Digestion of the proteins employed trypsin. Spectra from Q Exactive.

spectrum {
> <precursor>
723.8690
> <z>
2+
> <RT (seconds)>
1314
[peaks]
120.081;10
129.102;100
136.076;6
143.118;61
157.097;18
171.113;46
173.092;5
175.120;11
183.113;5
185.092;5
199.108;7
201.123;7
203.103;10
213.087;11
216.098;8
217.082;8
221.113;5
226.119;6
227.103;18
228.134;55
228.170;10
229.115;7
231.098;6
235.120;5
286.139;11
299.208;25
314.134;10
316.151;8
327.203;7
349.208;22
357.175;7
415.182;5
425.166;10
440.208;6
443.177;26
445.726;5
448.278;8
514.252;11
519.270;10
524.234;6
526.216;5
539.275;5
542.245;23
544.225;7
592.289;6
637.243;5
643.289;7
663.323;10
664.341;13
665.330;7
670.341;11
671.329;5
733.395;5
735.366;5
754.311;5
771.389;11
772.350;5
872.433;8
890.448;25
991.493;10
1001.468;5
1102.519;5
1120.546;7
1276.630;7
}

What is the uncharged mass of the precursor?
The m/z less the proton mass (1.00728), all multiplied by 2, is 1445.723 Da.

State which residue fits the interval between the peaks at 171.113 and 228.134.
The gap comes to 57.021. The residue that fits is glycine (G), residue mass 57.021.

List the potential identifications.
#1 AVGVETPESEVKTT, probability 0.99

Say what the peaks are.
221.113  y2
349.208  y3
448.278  y4
890.448  y8
445.726  y8²⁺
991.493  y9
1120.546  y10
1276.630  y12
171.113  b2
228.134  b3
327.203  b4
203.103  y2-H2O
872.433  y8-H2O
1102.519  y10-H2O
539.275  b6-H2O
143.118  a2
299.208  a4
286.139  GVE internal
314.134  PES internal
316.151  SEV internal
415.182  TPES internal
443.177  PESE internal
542.245  PESEV internal
670.341  PESEVK internal

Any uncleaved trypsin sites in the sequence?
Number missed: 1, directly after K12.